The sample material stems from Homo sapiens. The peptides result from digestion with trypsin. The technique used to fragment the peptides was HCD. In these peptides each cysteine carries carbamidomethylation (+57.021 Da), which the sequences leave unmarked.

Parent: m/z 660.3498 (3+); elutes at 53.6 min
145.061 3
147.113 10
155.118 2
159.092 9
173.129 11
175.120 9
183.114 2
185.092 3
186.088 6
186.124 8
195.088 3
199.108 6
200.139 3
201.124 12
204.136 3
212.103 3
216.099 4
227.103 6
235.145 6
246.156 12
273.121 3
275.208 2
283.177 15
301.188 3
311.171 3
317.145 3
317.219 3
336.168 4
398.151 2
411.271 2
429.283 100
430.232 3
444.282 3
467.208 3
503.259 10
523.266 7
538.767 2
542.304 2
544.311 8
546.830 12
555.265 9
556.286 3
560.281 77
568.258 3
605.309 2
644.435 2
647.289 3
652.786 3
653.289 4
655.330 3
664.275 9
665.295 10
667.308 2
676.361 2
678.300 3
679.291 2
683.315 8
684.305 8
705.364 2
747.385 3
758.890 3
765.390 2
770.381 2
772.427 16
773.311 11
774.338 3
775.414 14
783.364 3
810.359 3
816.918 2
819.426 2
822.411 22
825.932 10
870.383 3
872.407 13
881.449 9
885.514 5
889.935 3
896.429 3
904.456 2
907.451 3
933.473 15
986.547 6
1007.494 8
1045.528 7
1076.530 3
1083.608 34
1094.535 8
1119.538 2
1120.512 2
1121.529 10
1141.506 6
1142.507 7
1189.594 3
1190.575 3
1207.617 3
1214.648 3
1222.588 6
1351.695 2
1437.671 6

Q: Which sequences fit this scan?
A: LSQTPTHMPTILDDPGKK - 0.99

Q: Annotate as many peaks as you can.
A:
  147.113 y1
  173.129 a2
  183.114 b2-H2O
  186.124 int GK
  199.108 int TP
  201.124 b2
  216.099 int SQ
  275.208 y2
  283.177 int PGK
  301.188 a3
  311.171 b3-H2O
  317.145 int SQT
  336.168 int PTH
  411.271 y4-H2O
  429.283 y4
  430.232 b4
  467.208 int PTHM
  538.767 b10-H2O++
  542.304 y10++
  544.311 y5
  655.330 int PTILDD
  676.361 y12++
  747.385 b7-H2O
  765.390 b7
  772.427 y7
  775.414 y14++
  816.918 y15-H2O++
  825.932 y15++
  881.449 y16-NH3++
  885.514 y8
  896.429 b8
  933.473 y17++
  986.547 y9
  1076.530 b10-H2O
  1083.608 y10
  1094.535 b10
  1189.594 b11-H2O
  1190.575 b11-NH3
  1207.617 b11
  1214.648 y11
  1351.695 y12

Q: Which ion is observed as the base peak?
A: Ion: y4. m/z: 429.283. Corresponds to the last 4 residues (PGKK), charge 1+.

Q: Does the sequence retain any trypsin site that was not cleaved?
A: Number missed: 1, directly after K17.

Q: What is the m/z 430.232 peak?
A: The peak at m/z 430.232 belongs to b4, i.e. the first 4 residues (LSQT), charge 1+.